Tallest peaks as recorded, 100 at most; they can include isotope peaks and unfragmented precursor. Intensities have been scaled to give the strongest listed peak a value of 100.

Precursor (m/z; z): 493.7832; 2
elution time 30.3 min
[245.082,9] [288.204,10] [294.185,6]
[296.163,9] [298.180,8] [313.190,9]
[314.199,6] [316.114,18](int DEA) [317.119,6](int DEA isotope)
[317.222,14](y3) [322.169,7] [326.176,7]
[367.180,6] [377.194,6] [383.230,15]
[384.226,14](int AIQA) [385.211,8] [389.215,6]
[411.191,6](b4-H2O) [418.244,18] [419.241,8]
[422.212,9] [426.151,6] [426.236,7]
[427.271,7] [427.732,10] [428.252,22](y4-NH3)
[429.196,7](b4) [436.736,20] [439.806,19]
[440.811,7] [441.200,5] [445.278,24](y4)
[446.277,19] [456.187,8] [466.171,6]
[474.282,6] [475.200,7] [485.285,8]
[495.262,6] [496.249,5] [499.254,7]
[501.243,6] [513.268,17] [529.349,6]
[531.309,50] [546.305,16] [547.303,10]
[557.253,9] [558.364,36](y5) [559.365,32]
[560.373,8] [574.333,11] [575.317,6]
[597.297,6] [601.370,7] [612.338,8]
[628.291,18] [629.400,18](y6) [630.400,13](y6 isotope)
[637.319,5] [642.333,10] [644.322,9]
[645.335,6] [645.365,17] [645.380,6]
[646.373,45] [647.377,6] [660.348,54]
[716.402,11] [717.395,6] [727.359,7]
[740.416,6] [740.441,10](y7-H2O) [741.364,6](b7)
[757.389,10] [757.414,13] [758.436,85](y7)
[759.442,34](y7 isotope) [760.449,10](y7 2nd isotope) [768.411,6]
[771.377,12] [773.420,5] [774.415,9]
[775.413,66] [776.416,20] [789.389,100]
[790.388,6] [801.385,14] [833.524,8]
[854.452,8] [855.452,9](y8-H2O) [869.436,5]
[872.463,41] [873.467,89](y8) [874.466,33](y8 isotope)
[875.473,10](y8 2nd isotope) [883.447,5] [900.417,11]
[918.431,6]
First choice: LDEAIQAVK
Confidence: 99%
Modified residues: none; Formula: C43H75N11O15; Cleavages seen: 7 of 8; Protein match: Vacuolar protein sorting-associated protein 35 (VPS35, Q96QK1); Residues the ladder does not order: V8-K9

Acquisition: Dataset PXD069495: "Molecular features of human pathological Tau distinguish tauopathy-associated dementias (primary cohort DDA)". The sample was taken from Homo sapiens. Proteins were proteolysed with trypsin. Recorded on timsTOF Pro.